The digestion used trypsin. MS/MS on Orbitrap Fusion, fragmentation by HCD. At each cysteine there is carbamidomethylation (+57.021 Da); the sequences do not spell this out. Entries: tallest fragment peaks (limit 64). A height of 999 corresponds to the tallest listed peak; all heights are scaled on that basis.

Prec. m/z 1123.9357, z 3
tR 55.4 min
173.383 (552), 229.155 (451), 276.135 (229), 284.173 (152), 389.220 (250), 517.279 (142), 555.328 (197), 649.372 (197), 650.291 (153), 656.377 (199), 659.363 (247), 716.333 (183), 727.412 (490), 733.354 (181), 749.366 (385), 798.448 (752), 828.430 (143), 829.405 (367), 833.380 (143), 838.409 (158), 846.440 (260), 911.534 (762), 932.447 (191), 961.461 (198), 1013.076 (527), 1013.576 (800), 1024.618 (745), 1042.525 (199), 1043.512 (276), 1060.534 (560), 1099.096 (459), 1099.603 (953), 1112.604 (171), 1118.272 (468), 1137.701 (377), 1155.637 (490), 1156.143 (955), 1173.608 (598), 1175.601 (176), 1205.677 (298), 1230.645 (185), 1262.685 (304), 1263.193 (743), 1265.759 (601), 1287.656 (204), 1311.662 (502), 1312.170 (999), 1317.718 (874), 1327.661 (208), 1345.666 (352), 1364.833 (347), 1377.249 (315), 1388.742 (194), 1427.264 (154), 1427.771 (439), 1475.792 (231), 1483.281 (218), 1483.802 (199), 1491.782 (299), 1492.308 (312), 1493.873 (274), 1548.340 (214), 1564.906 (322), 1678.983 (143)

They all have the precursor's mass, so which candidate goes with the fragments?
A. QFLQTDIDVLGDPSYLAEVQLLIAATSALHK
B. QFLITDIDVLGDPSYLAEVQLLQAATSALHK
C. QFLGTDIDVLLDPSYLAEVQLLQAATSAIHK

Final answer: A, QFLQTDIDVLGDPSYLAEVQLLIAATSALHK. Matching b and y ions: 27 for A, 7 for B and 7 for C.

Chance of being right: 99%
Peak annotations:
276.135  b(2)
284.173  y(2)
389.220  b(3)
517.279  b(4)
555.328  y(5)
656.377  y(6)
716.333  b(6)-NH3
727.412  y(7)
733.354  b(6)
798.448  y(8)
828.430  b(7)-H2O
829.405  b(7)-NH3
846.440  b(7)
911.534  y(9)
961.461  b(8)
1013.076  y(19) 2+
1013.576  y(19) 2+ isotope
1024.618  y(10)
1042.525  b(9)-H2O
1043.512  b(9)-NH3
1060.534  b(9)
1099.096  y(21) 2+
1099.603  y(21) 2+ isotope
1118.272  precursor-NH3 3+
1137.701  y(11)
1155.637  y(22) 2+
1156.143  y(22) 2+ isotope
1173.608  b(10)
1230.645  b(11)
1262.685  y(24) 2+
1263.193  y(24) 2+ isotope
1265.759  y(12)
1327.661  b(12)-H2O
1345.666  b(12)
1364.833  y(13)
1427.264  y(27) 2+
1427.771  y(27) 2+ isotope
1493.873  y(14)
1564.906  y(15)